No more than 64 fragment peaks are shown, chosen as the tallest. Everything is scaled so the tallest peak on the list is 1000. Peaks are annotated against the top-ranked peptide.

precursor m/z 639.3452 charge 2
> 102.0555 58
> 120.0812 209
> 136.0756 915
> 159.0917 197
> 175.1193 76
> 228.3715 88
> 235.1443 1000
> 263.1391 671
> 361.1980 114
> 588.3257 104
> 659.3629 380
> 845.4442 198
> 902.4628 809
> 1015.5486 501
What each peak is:
136.0756	Imm-Y
159.0917	Imm-W
175.1193	y_1+
235.1443	a_2+
263.1391	b_2+
361.1980	y_2+
588.3257	y_4+
659.3629	y_5+
845.4442	y_6+
902.4628	y_7+
1015.5486	y_8+
Possible sequences:
- VYLGWAQVWR (very strong)
PTMs: none; Calculated monoisotopic mass: 1276.6717 Da; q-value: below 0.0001; Protein's organism: Caulobacter vibrioides; Measured neutral mass: 1276.676 Da

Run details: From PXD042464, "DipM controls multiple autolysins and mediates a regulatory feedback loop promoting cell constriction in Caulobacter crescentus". The origin of the sample is Caulobacter vibrioides. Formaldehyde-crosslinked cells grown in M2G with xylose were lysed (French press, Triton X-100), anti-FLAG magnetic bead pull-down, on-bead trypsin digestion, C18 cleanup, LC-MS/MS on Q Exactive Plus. The sample: strain: NA1000 derivative; material: cells; extract: anti-FLAG co-immunoprecipitation after formaldehyde crosslinking. Peptides were produced with trypsin as the protease. These are HCD spectra acquired on Q Exactive Plus.